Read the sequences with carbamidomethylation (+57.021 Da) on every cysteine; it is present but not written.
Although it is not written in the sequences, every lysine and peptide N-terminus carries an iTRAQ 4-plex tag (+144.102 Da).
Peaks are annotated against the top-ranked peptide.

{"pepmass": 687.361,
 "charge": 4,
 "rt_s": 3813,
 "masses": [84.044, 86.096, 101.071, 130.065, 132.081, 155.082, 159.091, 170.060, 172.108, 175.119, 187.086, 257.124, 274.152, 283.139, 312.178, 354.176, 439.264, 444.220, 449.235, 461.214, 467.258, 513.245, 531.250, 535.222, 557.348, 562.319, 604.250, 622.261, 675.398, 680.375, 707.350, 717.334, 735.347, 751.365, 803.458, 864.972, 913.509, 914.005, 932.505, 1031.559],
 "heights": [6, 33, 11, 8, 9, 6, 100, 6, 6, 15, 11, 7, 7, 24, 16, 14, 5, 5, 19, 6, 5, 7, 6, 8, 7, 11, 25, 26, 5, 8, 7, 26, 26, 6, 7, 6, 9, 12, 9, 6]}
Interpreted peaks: 175.119 -> y1 +R, 312.178 -> y2 +H, 449.235 -> y3 +H, 562.319 -> y4 +L, 675.398 -> y5 +L, 803.458 -> y6 +Q, 932.505 -> y7 +E, 1031.559 -> y8 +V, 680.375 -> y11++ +SLQ, 864.972 -> y15++, 913.509 -> y16++ +P, 274.152 -> b1 +E, 535.222 -> b3 +TC, 622.261 -> b4 +S, 735.347 -> b5 +L, 604.250 -> b4-H2O, 717.334 -> b5-H2O, 707.350 -> a5, 155.082 -> internal PG, 257.124 -> internal GQA, 283.139 -> internal PGQ, 354.176 -> internal PGQA, 467.258 -> internal PGQAL, 84.044 -> E-H2O immonium, 86.096 -> L/I immonium, 101.071 -> Q immonium, 159.091 -> W immonium, 914.005 -> y16++ isotope
ID: ETCSLWPGQALSLQVEQLLHHR
Confidence: 0.99
Formula: C118[13C]3H192N35[15N]O35S
Share of listed intensity explained: 85%
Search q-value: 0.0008
Precursor neutral mass: 2745.415 Da
Residues the ladder does not order: T2-C3, G8-L11, S12-Q14

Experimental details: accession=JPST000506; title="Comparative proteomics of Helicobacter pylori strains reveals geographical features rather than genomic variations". Cleaved with trypsin.